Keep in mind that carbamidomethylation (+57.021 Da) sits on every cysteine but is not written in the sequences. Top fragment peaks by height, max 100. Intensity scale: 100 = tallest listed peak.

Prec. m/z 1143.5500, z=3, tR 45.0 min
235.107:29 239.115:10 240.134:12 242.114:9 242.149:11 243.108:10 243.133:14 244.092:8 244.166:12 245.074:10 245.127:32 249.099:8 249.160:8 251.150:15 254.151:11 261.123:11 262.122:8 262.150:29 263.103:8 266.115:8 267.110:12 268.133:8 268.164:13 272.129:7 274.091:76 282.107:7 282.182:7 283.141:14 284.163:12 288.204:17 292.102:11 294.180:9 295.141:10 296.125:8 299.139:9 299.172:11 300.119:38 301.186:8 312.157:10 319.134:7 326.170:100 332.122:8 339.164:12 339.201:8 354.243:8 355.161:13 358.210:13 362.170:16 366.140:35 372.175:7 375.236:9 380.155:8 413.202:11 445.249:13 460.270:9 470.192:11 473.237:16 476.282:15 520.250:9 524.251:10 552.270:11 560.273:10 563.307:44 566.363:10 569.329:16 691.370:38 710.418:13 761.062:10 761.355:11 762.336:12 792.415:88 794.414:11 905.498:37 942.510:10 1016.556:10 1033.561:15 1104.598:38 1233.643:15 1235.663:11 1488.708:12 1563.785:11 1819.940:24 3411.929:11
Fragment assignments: 245.127 is y2-NH3; 262.150 is y2; 300.119 is b3-H2O; 326.170 is PID internal; 358.210 is y3-NH3; 362.170 is DFV internal; 375.236 is y3; 413.202 is SPID internal; 473.237 is PIDF internal; 476.282 is y4; 563.307 is y5; 691.370 is y6; 792.415 is y7; 905.498 is y8; 1033.561 is y9; 1104.598 is y10; 1233.643 is y11
Likeliest peptide: STESPIDFVVTDTISGSQNTDEAQITQSTISR isolated at M+1
Confidence: 90%
Modified residues: none
Calculated mass: 3426.6274 Da
Intensity explained: 41%
Observed mass: 3427.628 Da (M+1 peak)
Residues whose order the peaks leave open: S1-D21, S31-R32

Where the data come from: The sample analysed here came from Homo sapiens. Sample conditions: material: urinary exosomes. enzyme=trypsin. How were the ions fragmented? By HCD.